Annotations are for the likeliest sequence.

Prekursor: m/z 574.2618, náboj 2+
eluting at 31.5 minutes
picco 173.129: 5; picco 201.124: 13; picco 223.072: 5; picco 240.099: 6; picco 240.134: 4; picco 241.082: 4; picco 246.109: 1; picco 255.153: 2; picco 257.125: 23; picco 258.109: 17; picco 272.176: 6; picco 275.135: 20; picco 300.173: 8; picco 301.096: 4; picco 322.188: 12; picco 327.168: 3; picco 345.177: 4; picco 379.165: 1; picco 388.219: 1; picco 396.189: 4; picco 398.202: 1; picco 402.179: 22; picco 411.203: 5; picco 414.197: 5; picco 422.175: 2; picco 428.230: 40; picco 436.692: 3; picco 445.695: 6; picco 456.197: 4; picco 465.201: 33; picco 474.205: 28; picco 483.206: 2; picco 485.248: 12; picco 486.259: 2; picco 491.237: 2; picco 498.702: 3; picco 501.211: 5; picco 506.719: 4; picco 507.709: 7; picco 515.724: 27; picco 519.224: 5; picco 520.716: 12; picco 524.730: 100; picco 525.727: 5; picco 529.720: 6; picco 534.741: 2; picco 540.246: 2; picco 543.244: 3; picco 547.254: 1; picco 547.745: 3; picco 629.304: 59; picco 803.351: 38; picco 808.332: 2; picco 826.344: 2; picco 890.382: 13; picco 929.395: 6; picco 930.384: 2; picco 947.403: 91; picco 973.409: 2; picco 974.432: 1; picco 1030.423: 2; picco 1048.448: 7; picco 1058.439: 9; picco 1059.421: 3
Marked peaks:
322.188 y2
485.248 y3
629.304 y5
803.351 y6
402.179 y6++
890.382 y7
445.695 y7++
947.403 y8
474.205 y8++
1048.448 y9
524.730 y9++
201.124 b2
345.177 b4
519.224 b5
826.344 b8
973.409 b9
436.692 y7-H2O++
929.395 y8-H2O
930.384 y8-NH3
465.201 y8-H2O++
515.724 y9-H2O++
240.134 b3-H2O
327.168 b4-H2O
501.211 b5-H2O
808.332 b8-H2O
173.129 a2
246.109 internal-TGS
Candidate: VTGSC(pam)GSYFR
Match confidence: probable
PTMs: propionamide on C5; Chemical formula: C49H74N14O16S; Calculated mass: 1146.5128 Da; Error: -3.3 ppm; From protein: Serine-repeat antigen protein 6 (SERA6, Q9TY96); Species: Plasmodium falciparum; Order not fixed by the main ion series: G6-S7

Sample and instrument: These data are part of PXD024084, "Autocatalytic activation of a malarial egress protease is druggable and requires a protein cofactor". The analysed material came from Plasmodium falciparum 3D7. Conditions of this sample: material: schizonts (in human erythrocytes); extract: anti-HA immunoprecipitate, SDS-PAGE gel band; fraction: gel band C. The peptides result from digestion with trypsin. Acquisition details: instrument Orbitrap Fusion Lumos, fragmentation CID.